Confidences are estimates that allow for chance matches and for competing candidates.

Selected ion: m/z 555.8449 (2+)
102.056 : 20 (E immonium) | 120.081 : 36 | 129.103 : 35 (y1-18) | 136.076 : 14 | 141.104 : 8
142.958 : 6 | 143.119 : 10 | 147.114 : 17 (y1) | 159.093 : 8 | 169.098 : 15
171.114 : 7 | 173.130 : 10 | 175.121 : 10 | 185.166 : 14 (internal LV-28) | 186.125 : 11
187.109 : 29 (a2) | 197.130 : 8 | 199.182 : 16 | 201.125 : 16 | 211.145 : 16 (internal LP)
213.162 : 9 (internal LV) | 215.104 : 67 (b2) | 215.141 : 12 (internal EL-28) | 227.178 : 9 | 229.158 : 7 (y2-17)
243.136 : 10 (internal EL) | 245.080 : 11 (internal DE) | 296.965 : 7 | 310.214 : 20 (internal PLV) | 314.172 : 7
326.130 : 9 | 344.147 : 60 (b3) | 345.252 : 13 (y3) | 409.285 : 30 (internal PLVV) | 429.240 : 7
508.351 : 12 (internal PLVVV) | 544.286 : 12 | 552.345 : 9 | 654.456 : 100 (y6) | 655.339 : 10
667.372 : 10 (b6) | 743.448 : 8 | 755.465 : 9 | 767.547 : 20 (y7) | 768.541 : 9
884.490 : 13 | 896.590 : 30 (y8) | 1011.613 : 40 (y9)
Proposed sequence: VDELPLVVVK
Conf.: 99%
Modified residues: none; Share of listed intensity explained: 67%; Bond coverage: 7 of 9; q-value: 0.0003; Residues the ladder does not order: P5-L6

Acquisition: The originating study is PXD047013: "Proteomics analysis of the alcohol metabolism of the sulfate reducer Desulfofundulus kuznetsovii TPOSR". The sample is from Desulfofundulus sp. TPOSR. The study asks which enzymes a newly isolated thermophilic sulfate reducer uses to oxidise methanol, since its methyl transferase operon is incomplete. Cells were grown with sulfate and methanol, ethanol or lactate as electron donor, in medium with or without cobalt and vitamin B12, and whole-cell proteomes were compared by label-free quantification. Sample details: strain: TPOSR (DSM 110707); genome: GCF_011393055.1; material: cells; treatment: lactate (20 mM) as electron donor; time: mid-exponential phase. Proteins were subjected to digestion with trypsin. The mass spectrometer used was Orbitrap Exploris 480, with HCD as the fragmentation method.